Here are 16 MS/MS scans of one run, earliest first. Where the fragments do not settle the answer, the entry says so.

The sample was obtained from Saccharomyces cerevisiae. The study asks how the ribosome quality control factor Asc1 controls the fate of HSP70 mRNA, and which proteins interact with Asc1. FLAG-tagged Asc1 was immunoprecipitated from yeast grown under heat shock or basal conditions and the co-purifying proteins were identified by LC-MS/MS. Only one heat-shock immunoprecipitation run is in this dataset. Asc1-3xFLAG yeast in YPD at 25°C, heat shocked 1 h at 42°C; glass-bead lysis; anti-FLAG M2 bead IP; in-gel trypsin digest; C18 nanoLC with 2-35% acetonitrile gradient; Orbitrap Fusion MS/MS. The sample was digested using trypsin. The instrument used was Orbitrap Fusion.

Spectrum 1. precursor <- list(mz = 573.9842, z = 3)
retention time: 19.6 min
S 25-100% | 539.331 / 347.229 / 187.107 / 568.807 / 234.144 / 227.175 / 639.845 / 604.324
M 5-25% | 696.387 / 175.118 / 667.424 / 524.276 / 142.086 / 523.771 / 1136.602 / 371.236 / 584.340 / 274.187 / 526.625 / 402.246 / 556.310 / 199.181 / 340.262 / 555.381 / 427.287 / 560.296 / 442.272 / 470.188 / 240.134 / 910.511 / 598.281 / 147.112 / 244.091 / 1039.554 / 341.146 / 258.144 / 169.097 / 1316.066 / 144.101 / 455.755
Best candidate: AAK[+58.0055]LAAPENEKPAPVR, likely, 70%
Fragment assignments: {"169.097": "int. AP", "175.118": "y1", "240.134": "int. AAP", "244.091": "int. EN", "258.144": "int. AK[+58.0055]", "274.187": "y2", "341.146": "int. PEN", "371.236": "y3", "442.272": "b4", "455.755": "y8²⁺", "470.188": "int. PENE", "526.625": "y14³⁺", "539.331": "y5", "560.296": "y10-NH3²⁺", "568.807": "y10²⁺", "584.340": "b6", "598.281": "int. PENEK", "604.324": "y11²⁺", "639.845": "b12²⁺", "667.424": "y6", "696.387": "y13²⁺", "910.511": "y8", "1039.554": "y9", "1136.602": "y10"}

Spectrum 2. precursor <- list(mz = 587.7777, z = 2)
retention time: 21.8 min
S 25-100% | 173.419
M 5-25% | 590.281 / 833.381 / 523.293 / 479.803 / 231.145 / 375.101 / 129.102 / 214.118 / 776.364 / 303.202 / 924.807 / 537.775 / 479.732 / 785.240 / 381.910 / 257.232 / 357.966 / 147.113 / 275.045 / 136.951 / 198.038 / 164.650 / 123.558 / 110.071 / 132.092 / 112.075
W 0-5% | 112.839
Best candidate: VNQGWGDDK[+27.9949]K, very likely, 90%
Molecular formula: C50H75N15O18
Calculated monoisotopic mass: 1173.5415 Da
Explained intensity: 27%
Taxon: Saccharomyces cerevisiae
Order not shown by the fragments: V1-N2, G6-D8
Fragment assignments: {"129.102": "y1-H2O", "147.113": "y1", "214.118": "b2", "303.202": "y2", "590.281": "y5", "776.364": "y6", "833.381": "y7"}

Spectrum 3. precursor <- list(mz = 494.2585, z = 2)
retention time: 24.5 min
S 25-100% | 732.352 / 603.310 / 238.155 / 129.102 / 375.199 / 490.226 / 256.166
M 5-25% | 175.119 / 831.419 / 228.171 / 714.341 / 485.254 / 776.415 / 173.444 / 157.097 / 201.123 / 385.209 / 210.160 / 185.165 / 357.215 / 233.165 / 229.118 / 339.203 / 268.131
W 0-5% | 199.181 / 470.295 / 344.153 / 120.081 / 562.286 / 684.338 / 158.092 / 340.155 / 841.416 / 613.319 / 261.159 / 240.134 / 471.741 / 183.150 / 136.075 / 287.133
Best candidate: K[+27.9949]VELDAER, toss-up, 55%; alternatively [+27.9949]-KVELDAER, long shot, 35%
Positional isomers that this scan does not fully resolve.
Taxon: Saccharomyces cerevisiae
Fragment assignments (first sequence): {"129.102": "a1", "158.092": "y1-NH3", "175.119": "y1", "201.123": "int. VE-CO", "228.171": "a2", "229.118": "int. VE", "238.155": "b2-H2O", "256.166": "b2", "287.133": "y2-NH3", "357.215": "a3", "375.199": "y3", "385.209": "b3", "485.254": "prec-H2O²⁺", "490.226": "y4", "603.310": "y5", "613.319": "b5", "714.341": "y6-H2O", "732.352": "y6", "831.419": "y7"}

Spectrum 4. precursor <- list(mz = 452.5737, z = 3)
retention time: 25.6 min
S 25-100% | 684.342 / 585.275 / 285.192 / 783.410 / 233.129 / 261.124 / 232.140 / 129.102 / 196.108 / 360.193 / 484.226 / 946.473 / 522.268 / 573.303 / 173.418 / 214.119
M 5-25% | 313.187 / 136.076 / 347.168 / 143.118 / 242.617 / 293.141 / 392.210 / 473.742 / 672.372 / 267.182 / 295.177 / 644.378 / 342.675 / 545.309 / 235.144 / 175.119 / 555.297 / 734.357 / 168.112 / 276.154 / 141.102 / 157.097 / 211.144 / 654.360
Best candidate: [+27.9949]-KGVPYVVTHDGR, very likely, 85%
Molecular formula: C60H94N18O18
Calculated monoisotopic mass: 1354.6993 Da
Explained intensity: 91%
Taxon: Saccharomyces cerevisiae
Order not shown by the fragments: none
Fragment assignments: {"129.102": "a1", "136.076": "imm Y", "157.097": "b1", "175.119": "y1", "196.108": "b2-H2O", "214.119": "b2", "232.140": "y2", "233.129": "int. PY-CO", "242.617": "y4²⁺", "261.124": "int. PY", "285.192": "a3", "293.141": "y5²⁺", "295.177": "b3-H2O", "313.187": "b3", "342.675": "y6²⁺", "347.168": "y3", "360.193": "int. VPY", "392.210": "y7²⁺", "473.742": "y8²⁺", "484.226": "y4", "522.268": "y9²⁺", "545.309": "a5", "555.297": "b5-H2O", "573.303": "b5", "585.275": "y5", "644.378": "a6", "654.360": "b6-H2O", "672.372": "b6", "684.342": "y6", "783.410": "y7", "946.473": "y8"}

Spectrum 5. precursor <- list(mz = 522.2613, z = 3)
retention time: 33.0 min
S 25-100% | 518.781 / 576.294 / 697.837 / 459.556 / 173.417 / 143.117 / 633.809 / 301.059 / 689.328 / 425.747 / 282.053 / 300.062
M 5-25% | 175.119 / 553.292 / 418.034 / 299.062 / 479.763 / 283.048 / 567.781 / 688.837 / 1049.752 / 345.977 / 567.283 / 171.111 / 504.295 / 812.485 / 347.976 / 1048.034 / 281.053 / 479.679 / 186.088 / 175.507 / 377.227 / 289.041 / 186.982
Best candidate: AVQDN[+0.9840]GESAFRTLR, very likely, 90%
Molecular formula: C65H105N21O24
Calculated monoisotopic mass: 1563.7641 Da
Explained intensity: 53%
Order not shown by the fragments: A1-V2, G6-E7, S8-L13
Fragment assignments: {"143.117": "a2", "171.111": "b2", "175.119": "y1", "425.747": "y7²⁺", "518.781": "y9²⁺", "567.283": "y10-H2O²⁺", "567.781": "y10-NH3²⁺", "576.294": "y10²⁺", "633.809": "y11²⁺", "688.837": "y12-H2O²⁺", "689.328": "y12-NH3²⁺", "697.837": "y12²⁺"}

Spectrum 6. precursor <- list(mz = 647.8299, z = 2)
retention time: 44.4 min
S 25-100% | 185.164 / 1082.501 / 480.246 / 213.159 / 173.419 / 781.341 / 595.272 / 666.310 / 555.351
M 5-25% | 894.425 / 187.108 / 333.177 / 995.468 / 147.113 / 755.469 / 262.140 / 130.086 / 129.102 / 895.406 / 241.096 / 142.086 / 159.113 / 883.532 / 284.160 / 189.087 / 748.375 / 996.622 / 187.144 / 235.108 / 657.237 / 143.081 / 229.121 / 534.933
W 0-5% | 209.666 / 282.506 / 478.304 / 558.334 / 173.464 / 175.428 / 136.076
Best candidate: LVSTIDAN[+0.9840]FADK, near certain, 99%
Molecular formula: C57H91N13O21
Calculated monoisotopic mass: 1293.6452 Da
Explained intensity: 72%
Order not shown by the fragments: L1-V2
Fragment assignments: {"129.102": "y1-H2O", "130.086": "y1-NH3", "147.113": "y1", "159.113": "int. VS-CO", "185.164": "a2", "187.108": "int. VS", "189.087": "int. ST", "213.159": "b2", "229.121": "int. ID", "262.140": "y2", "333.177": "y3", "480.246": "y4", "595.272": "y5", "666.310": "y6", "781.341": "y7", "894.425": "y8", "995.468": "y9", "1082.501": "y10"}

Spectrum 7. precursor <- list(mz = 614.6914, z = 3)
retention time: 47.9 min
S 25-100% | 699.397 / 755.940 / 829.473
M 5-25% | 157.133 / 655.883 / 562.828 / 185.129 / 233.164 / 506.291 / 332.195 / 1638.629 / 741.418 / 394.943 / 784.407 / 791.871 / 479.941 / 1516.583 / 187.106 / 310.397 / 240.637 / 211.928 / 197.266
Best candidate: ALFLSK[+58.0055]INRPPVSVSR, toss-up, 40%
Fragment assignments: {"157.133": "a2", "185.129": "b2", "187.106": "int. VS", "332.195": "b3", "506.291": "y9²⁺", "562.828": "y10²⁺", "655.883": "y11²⁺", "699.397": "y12²⁺", "741.418": "y7", "755.940": "y13²⁺", "829.473": "y14²⁺"}

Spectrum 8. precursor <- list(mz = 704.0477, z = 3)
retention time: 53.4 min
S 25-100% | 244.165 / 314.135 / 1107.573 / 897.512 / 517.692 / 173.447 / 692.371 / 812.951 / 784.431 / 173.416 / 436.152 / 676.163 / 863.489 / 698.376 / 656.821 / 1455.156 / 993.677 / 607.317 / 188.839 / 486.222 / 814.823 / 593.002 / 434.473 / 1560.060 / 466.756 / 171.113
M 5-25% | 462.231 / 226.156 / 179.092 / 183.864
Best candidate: [+27.9949]-GLDATKLYVSHIQVNQAPK, long shot, 35%
Fragment assignments: {"171.113": "a2", "226.156": "y2-H2O", "244.165": "y2", "314.135": "b3", "486.222": "b5", "607.317": "b11²⁺", "692.371": "y12²⁺", "698.376": "prec-NH3³⁺", "784.431": "y7", "812.951": "y14²⁺", "863.489": "y15²⁺", "897.512": "y8"}

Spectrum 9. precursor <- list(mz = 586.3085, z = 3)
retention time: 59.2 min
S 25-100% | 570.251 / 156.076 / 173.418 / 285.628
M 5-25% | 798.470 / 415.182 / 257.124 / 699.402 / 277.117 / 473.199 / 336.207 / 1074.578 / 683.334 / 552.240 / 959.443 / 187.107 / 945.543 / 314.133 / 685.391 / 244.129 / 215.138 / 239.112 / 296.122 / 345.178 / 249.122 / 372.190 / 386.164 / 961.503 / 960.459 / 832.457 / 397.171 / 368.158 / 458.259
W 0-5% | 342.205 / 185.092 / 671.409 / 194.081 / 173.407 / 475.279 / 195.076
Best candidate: LTGK[+58.0055]QIVFEIPSETH, likely, 70%
Fragment assignments: {"156.076": "y1", "185.092": "int. PS", "215.138": "b2", "239.112": "y2-H2O", "244.129": "int. GK[+58.0055]", "249.122": "int. FE-CO", "257.124": "y2", "277.117": "int. FE", "285.628": "y5²⁺", "296.122": "int. PSE-H2O", "314.133": "int. PSE", "345.178": "int. TGK[+58.0055]", "368.158": "y3-H2O", "386.164": "y3", "415.182": "int. PSET", "458.259": "b4", "473.199": "y4", "552.240": "y5-H2O", "570.251": "y5", "671.409": "a6", "683.334": "y6", "699.402": "b6", "798.470": "b7", "945.543": "b8", "959.443": "y8", "1074.578": "b9"}

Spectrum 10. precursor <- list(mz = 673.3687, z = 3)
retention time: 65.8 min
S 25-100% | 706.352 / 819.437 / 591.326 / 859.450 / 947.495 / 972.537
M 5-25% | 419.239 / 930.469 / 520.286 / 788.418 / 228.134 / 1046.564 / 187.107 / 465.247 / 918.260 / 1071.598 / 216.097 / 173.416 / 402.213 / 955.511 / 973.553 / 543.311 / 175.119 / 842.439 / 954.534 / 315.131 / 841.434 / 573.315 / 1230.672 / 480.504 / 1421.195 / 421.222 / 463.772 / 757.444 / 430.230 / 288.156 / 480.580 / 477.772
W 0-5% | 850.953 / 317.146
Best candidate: TNTLTK[+58.0055]AAIVQIDATPFR, likely, 70%
Fragment assignments: {"175.119": "y1", "216.097": "b2", "228.134": "int. VQ", "288.156": "int. TK[+58.0055]", "317.146": "b3", "402.213": "y3-NH3", "419.239": "y3", "421.222": "b8-H2O²⁺", "430.230": "b4", "465.247": "y8-H2O²⁺", "520.286": "y4", "573.315": "y5-H2O", "591.326": "y5", "706.352": "y6", "788.418": "b7", "819.437": "y7", "841.434": "b8-H2O", "842.439": "b8-H2O M+1", "859.450": "b8", "930.469": "y8-NH3", "947.495": "y8", "954.534": "b9-H2O", "955.511": "b9-NH3", "972.537": "b9", "1046.564": "y9", "1071.598": "b10"}

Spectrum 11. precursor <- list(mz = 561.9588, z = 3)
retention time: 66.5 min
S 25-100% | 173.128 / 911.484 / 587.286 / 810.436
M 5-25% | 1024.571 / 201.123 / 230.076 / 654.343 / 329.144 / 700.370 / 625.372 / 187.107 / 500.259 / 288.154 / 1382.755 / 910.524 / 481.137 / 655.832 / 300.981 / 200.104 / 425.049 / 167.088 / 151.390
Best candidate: SLVDNMITGVTK[+58.0055]GYK, long shot, 30%; alternatively SLVDNMITGVTKGYK[+58.0055], long shot, 5%
Positional isomers that this scan does not fully resolve.
Fragment assignments (first sequence): {"173.128": "a2", "201.123": "b2", "230.076": "int. DN", "288.154": "int. TK[+58.0055]", "329.144": "int. VDN", "654.343": "y5", "810.436": "y7", "911.484": "y8", "1024.571": "y9"}

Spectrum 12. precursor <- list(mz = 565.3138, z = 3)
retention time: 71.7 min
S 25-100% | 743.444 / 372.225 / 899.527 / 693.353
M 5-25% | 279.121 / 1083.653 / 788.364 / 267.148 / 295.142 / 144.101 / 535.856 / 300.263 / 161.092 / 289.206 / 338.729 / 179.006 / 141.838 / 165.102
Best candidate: TSFFQALGVPTK[+58.0055]IAR, long shot, 35%
Fragment assignments: {"161.092": "a2", "267.148": "int. FF-CO", "295.142": "int. FF", "372.225": "y6²⁺", "743.444": "y6", "899.527": "y8", "1083.653": "y10"}

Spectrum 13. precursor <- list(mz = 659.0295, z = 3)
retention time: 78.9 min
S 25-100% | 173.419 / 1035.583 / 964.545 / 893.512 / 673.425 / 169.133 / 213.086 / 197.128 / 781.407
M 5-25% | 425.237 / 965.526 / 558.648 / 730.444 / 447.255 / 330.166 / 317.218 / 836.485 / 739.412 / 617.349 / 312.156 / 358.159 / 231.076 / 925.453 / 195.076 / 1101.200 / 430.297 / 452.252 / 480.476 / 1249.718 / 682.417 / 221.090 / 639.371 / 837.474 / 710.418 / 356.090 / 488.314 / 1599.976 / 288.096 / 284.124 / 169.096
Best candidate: ETAPVIDTLAAGYGK[+58.0055]ILGK, likely, 70%
Fragment assignments: {"169.096": "int. AP", "169.133": "int. PV-CO", "197.128": "int. PV", "213.086": "b2-H2O", "221.090": "int. GY", "284.124": "b3-H2O", "312.156": "int. IDT-H2O", "317.218": "y3", "330.166": "int. IDT", "425.237": "int. PVID", "430.297": "y4", "447.255": "y8²⁺", "639.371": "int. PVIDTL", "673.425": "y6", "739.412": "y14²⁺", "836.485": "y7", "837.474": "y16²⁺", "893.512": "y8", "964.545": "y9", "1035.583": "y10", "1249.718": "y12"}

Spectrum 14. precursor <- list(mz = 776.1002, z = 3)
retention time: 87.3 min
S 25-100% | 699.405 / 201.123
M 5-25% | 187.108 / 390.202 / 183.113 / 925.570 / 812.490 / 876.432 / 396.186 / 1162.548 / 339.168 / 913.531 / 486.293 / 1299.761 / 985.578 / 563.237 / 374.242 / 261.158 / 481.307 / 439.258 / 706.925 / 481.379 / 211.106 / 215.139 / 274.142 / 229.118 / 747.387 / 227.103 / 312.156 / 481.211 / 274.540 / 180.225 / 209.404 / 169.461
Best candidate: EVQGSTLAQLTSK[+58.0055]LIPEVINK, likely, 70%
Fragment assignments: {"201.123": "a2", "211.106": "b2-H2O", "215.139": "int. TL", "227.103": "int. PE", "229.118": "b2", "261.158": "y2", "274.142": "int. SK[+58.0055]", "339.168": "b3-H2O", "374.242": "y3", "396.186": "b4-H2O", "439.258": "int. IPEV", "699.405": "y6", "706.925": "y12²⁺", "812.490": "y7", "913.531": "y16²⁺", "925.570": "y8", "985.578": "y18²⁺", "1299.761": "y11"}

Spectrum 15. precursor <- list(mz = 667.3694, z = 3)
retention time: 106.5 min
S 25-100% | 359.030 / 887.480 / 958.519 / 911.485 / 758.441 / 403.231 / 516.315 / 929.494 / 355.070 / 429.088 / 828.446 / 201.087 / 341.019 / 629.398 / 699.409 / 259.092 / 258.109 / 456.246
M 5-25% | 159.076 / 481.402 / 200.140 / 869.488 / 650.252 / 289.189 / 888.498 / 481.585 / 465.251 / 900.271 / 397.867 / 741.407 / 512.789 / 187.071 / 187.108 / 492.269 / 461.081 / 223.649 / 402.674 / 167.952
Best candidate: NIK[+58.0055]TIAETLAEELINAAK, likely, 65%
Fragment assignments: {"200.140": "a2", "201.087": "int. AE", "259.092": "int. EE", "289.189": "y3", "403.231": "y4", "456.246": "b8-H2O²⁺", "465.251": "b8²⁺", "512.789": "b9-H2O²⁺", "516.315": "y5", "629.398": "y6", "699.409": "b6", "741.407": "y7-NH3", "758.441": "y7", "828.446": "b7", "887.480": "y8", "911.485": "b8-H2O", "929.494": "b8", "958.519": "y9"}

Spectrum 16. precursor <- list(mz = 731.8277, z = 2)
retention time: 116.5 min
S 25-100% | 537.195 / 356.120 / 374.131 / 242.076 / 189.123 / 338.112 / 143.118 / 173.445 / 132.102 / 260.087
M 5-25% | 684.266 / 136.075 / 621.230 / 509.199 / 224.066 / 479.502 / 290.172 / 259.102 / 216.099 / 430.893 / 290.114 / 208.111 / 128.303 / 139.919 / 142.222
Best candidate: [+27.9949]-SSGNYFFLDNTGI, very likely, 85%
Molecular formula: C66H91N15O23
Calculated monoisotopic mass: 1461.6412 Da
Explained intensity: 68%
Taxon: Saccharomyces cerevisiae
Order not shown by the fragments: S1-G3, F7-N10
Fragment assignments: {"132.102": "y1", "136.075": "imm Y", "189.123": "y2", "216.099": "int. NT", "242.076": "b3-H2O", "259.102": "int. SGN", "260.087": "b3", "290.172": "y3", "356.120": "b4-H2O", "374.131": "b4", "509.199": "a5", "537.195": "b5", "684.266": "b6"}